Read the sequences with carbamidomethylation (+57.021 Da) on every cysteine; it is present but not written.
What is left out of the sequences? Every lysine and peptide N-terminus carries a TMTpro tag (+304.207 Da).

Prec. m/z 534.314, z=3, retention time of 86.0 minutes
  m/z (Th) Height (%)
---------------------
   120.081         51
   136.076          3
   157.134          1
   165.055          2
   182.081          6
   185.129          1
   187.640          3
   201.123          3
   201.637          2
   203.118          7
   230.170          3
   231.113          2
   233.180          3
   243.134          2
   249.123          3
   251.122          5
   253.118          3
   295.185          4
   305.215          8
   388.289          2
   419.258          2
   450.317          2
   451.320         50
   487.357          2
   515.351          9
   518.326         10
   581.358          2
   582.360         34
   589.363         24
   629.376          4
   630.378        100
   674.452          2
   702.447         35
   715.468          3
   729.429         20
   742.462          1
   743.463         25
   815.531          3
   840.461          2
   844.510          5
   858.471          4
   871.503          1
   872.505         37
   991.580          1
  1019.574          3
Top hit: PLDIEFMK
Posterior probability: 50%
Could also be: PLDLEFMK [50%]
Observed mass: 1599.920 Da
Annotation for the first candidate: b_3 630.378; imm F 120.081; y_1 451.320; b_5 872.505; y_2 582.360; b_4 743.463; y_3 729.429; b_2 515.351; intact tag 305.215; a_5 844.510; y_4 858.471; b_6 1019.574; a_4 715.468; a_2 487.357; y_4-H2O 840.461; internal-IE 243.134; a_6 991.580

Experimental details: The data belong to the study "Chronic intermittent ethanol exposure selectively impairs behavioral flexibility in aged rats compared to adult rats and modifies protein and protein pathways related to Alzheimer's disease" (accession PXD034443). The sample was taken from Rattus norvegicus. Recorded for this sample: material: hippocampus; time: aged (70 weeks old at start); tmt mix: ethanol gavage and water gavage rats; fraction: 8. The peptides result from digestion with trypsin. MS/MS acquired on Q Exactive HF.